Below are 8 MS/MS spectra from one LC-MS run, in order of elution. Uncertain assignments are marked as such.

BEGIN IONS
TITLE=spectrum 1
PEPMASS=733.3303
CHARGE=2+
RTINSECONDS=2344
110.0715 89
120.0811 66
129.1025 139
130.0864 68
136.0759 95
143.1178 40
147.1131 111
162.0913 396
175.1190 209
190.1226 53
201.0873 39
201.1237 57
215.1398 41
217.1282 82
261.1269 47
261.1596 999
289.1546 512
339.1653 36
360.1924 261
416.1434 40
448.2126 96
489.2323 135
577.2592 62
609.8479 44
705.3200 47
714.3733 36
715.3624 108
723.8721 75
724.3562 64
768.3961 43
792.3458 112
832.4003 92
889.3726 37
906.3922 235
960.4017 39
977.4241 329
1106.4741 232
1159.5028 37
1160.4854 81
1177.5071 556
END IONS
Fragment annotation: {"y1": 175.1190, "y4": 448.2126, "y5": 577.2592, "y6": 705.3200, "y7": 792.3458, "y8": 906.3922, "y9": 977.4241, "y10": 1106.4741, "y11": 1177.5071, "b2": 289.1546, "b3": 360.1924, "b4": 489.2323, "y8-NH3": 889.3726, "y9-NH3": 960.4017, "y11-NH3": 1160.4854, "b11-NH3": 1159.5028, "a2": 261.1596, "internal AE": 201.0873, "Imm-Y": 136.0759}
Leading candidate: (+26)-VYAEANSQESADR
Conf.: 0.75

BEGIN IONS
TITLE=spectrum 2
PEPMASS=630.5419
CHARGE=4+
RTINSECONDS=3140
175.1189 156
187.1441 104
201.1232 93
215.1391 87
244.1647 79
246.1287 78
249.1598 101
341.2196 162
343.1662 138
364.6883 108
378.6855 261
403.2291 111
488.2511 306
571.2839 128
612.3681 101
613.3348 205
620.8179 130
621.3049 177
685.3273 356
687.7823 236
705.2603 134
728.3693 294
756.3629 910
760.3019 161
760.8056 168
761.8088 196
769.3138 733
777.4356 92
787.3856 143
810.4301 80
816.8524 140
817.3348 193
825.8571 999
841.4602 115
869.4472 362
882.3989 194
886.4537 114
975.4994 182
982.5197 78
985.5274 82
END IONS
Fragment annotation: {"y4": 403.2291, "y12++": 687.7823, "y13++": 769.3138, "y14++": 825.8571, "y15++": 882.3989, "b5": 571.2839, "b6": 685.3273, "b6++": 343.1662, "b7": 756.3629, "b7++": 378.6855, "b8": 869.4472, "y2-NH3": 201.1232, "y6-NH3": 613.3348, "y13-NH3++": 760.8056, "y14-H2O++": 816.8524, "a7": 728.3693}
Leading candidate: TSRPENAIIYSNNEDFQVGQAK with a calcium ion in place of two protons (+37.947 Da) (unlocalised)
Conf.: 0.40

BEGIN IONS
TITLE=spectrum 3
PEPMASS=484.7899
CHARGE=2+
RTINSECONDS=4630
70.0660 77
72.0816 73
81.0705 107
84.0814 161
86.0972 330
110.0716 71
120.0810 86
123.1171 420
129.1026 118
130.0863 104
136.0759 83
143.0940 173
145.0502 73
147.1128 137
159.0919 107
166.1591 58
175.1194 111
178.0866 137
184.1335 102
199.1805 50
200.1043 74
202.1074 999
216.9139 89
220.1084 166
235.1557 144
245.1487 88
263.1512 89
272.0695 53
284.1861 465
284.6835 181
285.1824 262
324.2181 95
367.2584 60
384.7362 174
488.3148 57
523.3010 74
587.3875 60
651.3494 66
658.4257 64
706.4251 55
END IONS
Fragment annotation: {"y1": 147.1128, "y5": 706.4251, "b2": 263.1512, "b4": 523.3010, "y1-H2O": 129.1026, "y1-NH3": 130.0863, "a2": 235.1557, "Imm-V": 72.0816, "Imm-K-NH3": 84.0814, "Imm-L/I": 86.0972, "Imm-H": 110.0716, "Imm-F": 120.0810, "Imm-W": 159.0919}
Leading candidate: (+26)-VHFLWIK
Conf.: 0.25

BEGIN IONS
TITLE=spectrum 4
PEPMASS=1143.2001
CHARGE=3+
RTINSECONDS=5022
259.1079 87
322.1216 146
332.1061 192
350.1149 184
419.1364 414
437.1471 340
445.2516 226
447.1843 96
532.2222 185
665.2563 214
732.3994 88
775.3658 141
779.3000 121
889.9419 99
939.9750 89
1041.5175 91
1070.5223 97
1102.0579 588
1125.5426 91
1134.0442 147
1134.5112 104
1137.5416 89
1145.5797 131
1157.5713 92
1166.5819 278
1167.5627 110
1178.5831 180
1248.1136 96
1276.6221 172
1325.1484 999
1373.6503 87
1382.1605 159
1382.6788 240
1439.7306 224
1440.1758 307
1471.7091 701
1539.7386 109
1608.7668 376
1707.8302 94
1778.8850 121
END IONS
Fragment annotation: {"y4": 445.2516, "y8": 775.3658, "y12": 1145.5797, "y16": 1471.7091, "y17": 1608.7668, "y18": 1707.8302, "y19": 1778.8850, "y19++": 889.9419, "y23++": 1102.0579, "y24++": 1166.5819, "y25++": 1248.1136, "y26++": 1276.6221, "y27++": 1325.1484, "y28++": 1382.1605, "y31++": 1539.7386, "b2": 350.1149, "b3": 437.1471, "b5": 665.2563, "b6": 779.3000, "y24-H2O++": 1157.5713, "y28-NH3++": 1373.6503, "b2-H2O": 332.1061, "b3-H2O": 419.1364, "b4-H2O": 532.2222, "a2": 322.1216, "internal PGYE": 447.1843}
Leading candidate: (ac)-C(cam)FSIDNPGYEPEVVAVHPGGDTVAVGGTDGNVR
Conf.: 0.40

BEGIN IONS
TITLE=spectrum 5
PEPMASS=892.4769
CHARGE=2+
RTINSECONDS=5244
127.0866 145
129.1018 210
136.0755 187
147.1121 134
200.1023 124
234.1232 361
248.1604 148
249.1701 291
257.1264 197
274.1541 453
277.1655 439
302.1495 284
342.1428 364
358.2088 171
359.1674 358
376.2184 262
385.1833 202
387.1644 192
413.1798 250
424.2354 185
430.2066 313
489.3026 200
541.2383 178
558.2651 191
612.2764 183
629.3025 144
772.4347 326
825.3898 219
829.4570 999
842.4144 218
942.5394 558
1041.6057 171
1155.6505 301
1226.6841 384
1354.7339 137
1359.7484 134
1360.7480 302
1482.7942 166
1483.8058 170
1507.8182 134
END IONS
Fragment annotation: {"y1": 147.1121, "y2": 248.1604, "y3": 376.2184, "y4": 489.3026, "y6": 772.4347, "y7": 829.4570, "y8": 942.5394, "y9": 1041.6057, "y10": 1155.6505, "y11": 1226.6841, "y12": 1354.7339, "y14": 1482.7942, "b2": 302.1495, "b3": 359.1674, "b4": 430.2066, "b5": 558.2651, "b6": 629.3025, "b8": 842.4144, "y1-H2O": 129.1018, "y3-H2O": 358.2088, "b3-NH3": 342.1428, "b4-NH3": 413.1798, "b5-NH3": 541.2383, "b6-NH3": 612.2764, "b8-NH3": 825.3898, "a1": 127.0866, "a2": 274.1541, "internal AQ": 200.1023, "internal GAQ": 257.1264, "internal AQAN": 385.1833, "y14 M+1": 1483.8058}
Leading candidate: (+26)-QFGAQANVIGPWIQTK
Conf.: 0.65

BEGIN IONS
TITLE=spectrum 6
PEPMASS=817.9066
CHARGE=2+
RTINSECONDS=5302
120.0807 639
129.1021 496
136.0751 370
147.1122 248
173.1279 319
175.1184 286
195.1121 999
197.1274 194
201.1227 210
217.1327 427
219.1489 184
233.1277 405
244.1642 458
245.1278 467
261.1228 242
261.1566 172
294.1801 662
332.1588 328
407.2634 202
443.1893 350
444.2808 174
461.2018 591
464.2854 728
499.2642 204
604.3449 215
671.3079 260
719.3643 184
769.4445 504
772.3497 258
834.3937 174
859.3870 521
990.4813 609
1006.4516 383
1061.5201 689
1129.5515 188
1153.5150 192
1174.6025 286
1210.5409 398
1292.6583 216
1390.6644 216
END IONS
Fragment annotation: {"y1": 175.1184, "y6": 604.3449, "y7": 719.3643, "y8": 834.3937, "y10": 990.4813, "y11": 1061.5201, "y12": 1174.6025, "y14": 1390.6644, "b2": 245.1278, "b3": 332.1588, "b4": 461.2018, "b4-H2O": 443.1893, "a2": 217.1327, "Imm-F": 120.0807}
Leading candidate: (+26)-FASEIAGVDDLGTTGR
Conf.: 0.85
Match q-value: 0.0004

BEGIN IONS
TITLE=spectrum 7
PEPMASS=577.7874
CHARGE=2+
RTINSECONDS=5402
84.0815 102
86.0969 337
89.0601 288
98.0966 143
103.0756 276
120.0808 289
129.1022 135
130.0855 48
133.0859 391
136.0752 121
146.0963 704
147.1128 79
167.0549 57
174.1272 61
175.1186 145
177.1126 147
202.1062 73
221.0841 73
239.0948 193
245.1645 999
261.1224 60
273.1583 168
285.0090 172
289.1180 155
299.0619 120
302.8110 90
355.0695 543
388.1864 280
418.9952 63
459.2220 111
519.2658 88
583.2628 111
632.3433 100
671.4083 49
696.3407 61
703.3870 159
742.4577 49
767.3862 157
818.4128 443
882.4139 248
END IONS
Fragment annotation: {"y1": 175.1186, "y4": 583.2628, "y5": 696.3407, "y6": 767.3862, "y7": 882.4139, "b2": 273.1583, "b3": 388.1864, "b4": 459.2220, "y4-CH4SO": 519.2658, "y6-CH4SO": 703.3870, "y7-CH4SO": 818.4128, "a1": 98.0966, "a2": 245.1645, "Imm-L/I": 86.0969, "Imm-F": 120.0808}
Leading candidate: (+26)-VFDAIM(ox)NFR
Conf.: 0.85
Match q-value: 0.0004

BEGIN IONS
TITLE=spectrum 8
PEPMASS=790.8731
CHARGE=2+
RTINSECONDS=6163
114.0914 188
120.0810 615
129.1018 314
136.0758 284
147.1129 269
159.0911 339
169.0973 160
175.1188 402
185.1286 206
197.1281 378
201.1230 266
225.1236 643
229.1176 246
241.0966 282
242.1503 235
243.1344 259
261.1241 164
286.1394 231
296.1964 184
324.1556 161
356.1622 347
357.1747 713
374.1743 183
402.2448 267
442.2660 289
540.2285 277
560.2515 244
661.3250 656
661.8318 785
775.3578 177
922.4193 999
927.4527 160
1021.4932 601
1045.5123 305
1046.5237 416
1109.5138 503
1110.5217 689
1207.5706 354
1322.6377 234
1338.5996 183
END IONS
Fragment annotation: {"y1": 175.1188, "y4": 402.2448, "y7": 775.3578, "y8": 922.4193, "y9": 1021.4932, "y10": 1207.5706, "y11": 1338.5996, "b2": 243.1344, "b3": 374.1743, "b4": 560.2515, "b2-H2O": 225.1236, "b3-H2O": 356.1622, "a1": 114.0914, "internal DI-CO": 201.1230, "internal DI": 229.1176, "internal DIG": 286.1394, "Imm-F": 120.0810, "Imm-W": 159.0911}
Leading candidate: (ac)-VTMWVFEEDIGGR
Conf.: 0.85
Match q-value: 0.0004

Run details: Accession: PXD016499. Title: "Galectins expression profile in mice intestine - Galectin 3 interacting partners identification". The sample was sourced from Mus musculus. The study asks whether glycolipid- and galectin-driven (GL-Lect) endocytosis operates in mouse intestinal enterocytes. Galectins in jejunum enterocyte lysates were enriched with lactose beads and identified by MS. His-tagged galectin-3 bound to jejunum (versus PBS alone) was pulled down with Ni-NTA to identify its binding partners. Conditions of this sample: strain: C57BL/6; material: jejunum enterocytes. The protein sample was treated with trypsin for digestion. Frag. method: HCD.